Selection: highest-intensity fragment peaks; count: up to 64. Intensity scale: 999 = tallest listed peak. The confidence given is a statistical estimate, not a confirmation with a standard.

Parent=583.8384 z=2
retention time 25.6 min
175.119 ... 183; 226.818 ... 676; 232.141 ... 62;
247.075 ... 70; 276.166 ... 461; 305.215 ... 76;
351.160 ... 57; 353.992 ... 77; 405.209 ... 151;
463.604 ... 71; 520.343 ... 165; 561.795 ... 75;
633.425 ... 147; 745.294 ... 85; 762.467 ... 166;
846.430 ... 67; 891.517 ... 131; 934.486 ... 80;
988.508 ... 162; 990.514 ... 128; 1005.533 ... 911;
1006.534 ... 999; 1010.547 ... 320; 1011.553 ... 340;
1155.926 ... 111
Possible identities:
* SK[+304.2071]IEETR	confident, 99%
PTMs: a TMTpro tag on K2
Chemical formula: C43[13C]7H88N12[15N]2O17
Error: -0.4 ppm
Intensity explained: 26%
Backbone bonds with an ion: 5 of 6
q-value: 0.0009
Order taken from the database: S1-K2
What each peak is:
175.119: y(1)
276.166: y(2)
405.209: y(3)
520.343: b(2)
633.425: b(3)
762.467: b(4)
891.517: b(5)
305.215: whole tag

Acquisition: Digestion: trypsin. Run on Orbitrap Fusion Lumos.